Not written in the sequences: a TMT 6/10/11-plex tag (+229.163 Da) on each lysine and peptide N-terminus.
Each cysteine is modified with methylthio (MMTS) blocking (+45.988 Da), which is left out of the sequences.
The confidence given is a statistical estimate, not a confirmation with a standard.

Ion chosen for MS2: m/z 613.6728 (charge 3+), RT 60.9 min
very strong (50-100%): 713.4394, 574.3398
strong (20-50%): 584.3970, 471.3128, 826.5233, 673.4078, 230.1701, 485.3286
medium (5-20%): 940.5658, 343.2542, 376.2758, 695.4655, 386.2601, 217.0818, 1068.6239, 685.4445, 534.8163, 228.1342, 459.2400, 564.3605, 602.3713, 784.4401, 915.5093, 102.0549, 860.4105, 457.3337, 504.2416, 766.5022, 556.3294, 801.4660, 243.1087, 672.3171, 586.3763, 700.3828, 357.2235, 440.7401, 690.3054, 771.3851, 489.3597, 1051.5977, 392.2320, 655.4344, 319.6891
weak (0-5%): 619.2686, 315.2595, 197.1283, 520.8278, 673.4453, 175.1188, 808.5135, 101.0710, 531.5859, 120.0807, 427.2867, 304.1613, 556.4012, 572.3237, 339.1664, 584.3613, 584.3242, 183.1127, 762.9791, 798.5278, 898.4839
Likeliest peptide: IQLELNQVKS[Phospho]E, probability 0.99
Modified residues: phosphorylation on S10
Chemical formula: C72[13C]8H138N17[15N]2O27P
Precursor error: +0.5 ppm
Share of listed intensity explained: 67%
Cleavages seen: 9 of 10
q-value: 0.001
Measured neutral mass: 1837.997 Da
What each peak is: imm(Q) 101.0710, imm(E) 102.0549, y2-H3PO4 217.0818, int(LN) 228.1342, cleaved tag 230.1701, int(NQ) 243.1087, a1 315.2595, b1 343.2542, int(VK) 457.3337, b2 471.3128, a3 556.4012, y3-H3PO4 574.3398, b3 584.3970, y3 672.3171, y4-H3PO4 673.4078, a4 685.4445, b4 713.4394, b9++ 762.9791, y4 771.3851, a5 798.5278, y5-H3PO4 801.4660, b5-H2O 808.5135, b5 826.5233, y6-H3PO4 915.5093, b6 940.5658, b7-NH3 1051.5977, b7 1068.6239

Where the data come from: The sample originates from Mus musculus. For digestion, trypsin was used. Spectra from Orbitrap Fusion Lumos.